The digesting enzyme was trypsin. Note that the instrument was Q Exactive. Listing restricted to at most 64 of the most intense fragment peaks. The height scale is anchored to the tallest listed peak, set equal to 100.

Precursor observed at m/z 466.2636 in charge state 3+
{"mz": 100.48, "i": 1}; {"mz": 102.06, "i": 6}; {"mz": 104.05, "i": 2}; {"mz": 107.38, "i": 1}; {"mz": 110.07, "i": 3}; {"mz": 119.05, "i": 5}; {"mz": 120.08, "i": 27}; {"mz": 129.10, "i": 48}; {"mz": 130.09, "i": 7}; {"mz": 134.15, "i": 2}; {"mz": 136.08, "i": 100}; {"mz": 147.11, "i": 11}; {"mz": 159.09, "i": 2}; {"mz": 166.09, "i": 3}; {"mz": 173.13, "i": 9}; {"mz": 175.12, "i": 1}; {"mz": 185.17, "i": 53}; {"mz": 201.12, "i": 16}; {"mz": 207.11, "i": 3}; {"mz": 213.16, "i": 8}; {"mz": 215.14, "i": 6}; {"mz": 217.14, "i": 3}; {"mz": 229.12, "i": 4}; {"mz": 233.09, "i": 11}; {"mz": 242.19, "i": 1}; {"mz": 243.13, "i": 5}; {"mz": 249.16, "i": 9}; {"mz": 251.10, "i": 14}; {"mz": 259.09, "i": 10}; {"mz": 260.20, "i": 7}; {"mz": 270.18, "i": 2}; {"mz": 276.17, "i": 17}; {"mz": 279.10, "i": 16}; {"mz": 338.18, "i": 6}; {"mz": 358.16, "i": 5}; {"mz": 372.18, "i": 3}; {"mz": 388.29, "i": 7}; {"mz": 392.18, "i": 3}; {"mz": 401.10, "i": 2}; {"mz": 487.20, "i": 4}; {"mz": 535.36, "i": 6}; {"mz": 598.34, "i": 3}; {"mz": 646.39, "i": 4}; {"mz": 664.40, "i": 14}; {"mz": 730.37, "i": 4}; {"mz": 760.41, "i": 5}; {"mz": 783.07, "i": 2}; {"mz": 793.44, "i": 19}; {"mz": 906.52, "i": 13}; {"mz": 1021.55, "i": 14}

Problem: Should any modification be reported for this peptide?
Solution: No reportable modification.

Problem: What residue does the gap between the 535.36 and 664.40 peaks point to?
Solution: Taking the difference yields 129.04, in agreement with glutamate (E), residue mass 129.04.

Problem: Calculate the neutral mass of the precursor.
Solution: It is 1395.769 Da, since (m/z − 1.00728) × 3 gives that value.

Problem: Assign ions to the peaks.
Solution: y1 +K 147.11 | y2 +L 260.20 | y3 +K 388.29 | y4 +F 535.36 | y5 +E 664.40 | y6 +E 793.44 | y7 +L 906.52 | y8 +D 1021.55 | b2 +VI 213.16 | y1-H2O 129.10 | y1-NH3 130.09 | y2-H2O 242.19 | y5-H2O 646.39 | a2 185.17 | int(DL-CO) 201.12 | int(LE-CO) 215.14 | int(DL) 229.12 | int(LE) 243.13 | int(YD-CO) 251.10 | int(EE) 259.09 | int(FK) 276.17 | int(YD) 279.10 | int(DLE) 358.16 | int(LEE) 372.18 | int(IYD) 392.18 | int(DLEE) 487.20 | immonium E 102.06 | immonium F 120.08 | immonium Y 136.08

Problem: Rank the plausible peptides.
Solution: VIYDLEEFKLK [very strong, 99%]

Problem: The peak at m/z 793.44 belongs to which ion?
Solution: Ion y6 is the peak at m/z 793.44: the last 6 residues (EEFKLK), charge 1+.

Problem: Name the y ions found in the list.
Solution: y1, y2, y3, y4, y5, y6, y7 and y8.

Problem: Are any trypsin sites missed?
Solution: Cleavage did not occur after K9; the total is 1.